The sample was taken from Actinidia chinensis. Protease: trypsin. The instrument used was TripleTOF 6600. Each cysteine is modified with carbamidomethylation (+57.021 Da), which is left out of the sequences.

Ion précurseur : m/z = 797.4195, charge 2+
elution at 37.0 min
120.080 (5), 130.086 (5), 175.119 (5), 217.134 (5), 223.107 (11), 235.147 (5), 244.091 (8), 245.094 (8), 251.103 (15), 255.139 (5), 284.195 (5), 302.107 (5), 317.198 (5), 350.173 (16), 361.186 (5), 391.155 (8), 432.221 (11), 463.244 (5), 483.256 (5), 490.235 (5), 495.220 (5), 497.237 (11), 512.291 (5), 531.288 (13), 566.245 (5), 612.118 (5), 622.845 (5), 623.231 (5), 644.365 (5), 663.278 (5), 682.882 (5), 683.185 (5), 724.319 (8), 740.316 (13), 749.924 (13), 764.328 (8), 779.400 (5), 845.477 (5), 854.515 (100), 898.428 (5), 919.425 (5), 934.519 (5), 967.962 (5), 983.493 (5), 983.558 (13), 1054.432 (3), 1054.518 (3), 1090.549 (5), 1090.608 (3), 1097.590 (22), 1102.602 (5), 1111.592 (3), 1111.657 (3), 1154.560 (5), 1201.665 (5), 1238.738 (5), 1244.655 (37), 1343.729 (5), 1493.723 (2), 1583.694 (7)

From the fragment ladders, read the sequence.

The precursor ion (m/z 797.4195, charge 2+) has a neutral mass of 1592.824 Da.

y ladder, starting at 19.018 for water plus a proton, read from the C-terminus:
y1 175.119: +156.101 = R
y3 317.198: +142.079 = a gap consistent with A + A
y4 432.221: +115.023 = D
y5 531.288: +99.067 = V
y6 644.365: +113.077 = L/I
y8 854.515: +210.150 = a gap (could be L/I + P, in either order)
y9 983.558: +129.043 = E
y10 1097.590: +114.032 = N
y11 1244.655: +147.065 = F
y12 1343.729: +99.074 = V
From the last y ion up to MH+: 250.10 = a gap (could be S + Y, in either order)

b ions, from the N-terminus, starting at a proton (1.007):
b2 251.103: +250.096 = a gap (could be S + Y, in either order)
b3 350.173: +99.070 = V
b4 497.237: +147.064 = F
b6 740.316: +243.079 = a gap (could be D + Q, or E + N, in either order)

Reading, N- to C-terminus: <250.096>VFNE<210.150>LVD<142.079>R (unresolved stretches are given as masses). I and L are not distinguished.

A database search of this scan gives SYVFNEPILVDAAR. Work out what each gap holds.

The gap of 250.096 is SY, calculated 250.095.
The gap of 210.150 is PI, calculated 210.137.
The gap of 142.079 is AA, calculated 142.074.
Calculated mass 1592.820 Da; observed 1592.824 Da.

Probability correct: 0.99
What each peak is: y1 +R = 175.119, y3 +AA = 317.198, y4 +D = 432.221, y5 +V = 531.288, y6 +L = 644.365, y8 +PI = 854.515, y9 +E = 983.558, y10 +N = 1097.590, y11 +F = 1244.655, y11^2+ = 622.845, y12 +V = 1343.729, b2 +SY = 251.103, b3 +V = 350.173, b4 +F = 497.237, b6 +NE = 740.316, a2 = 223.107, internal-NE = 244.091, internal-VFN = 361.186, imm(F) = 120.080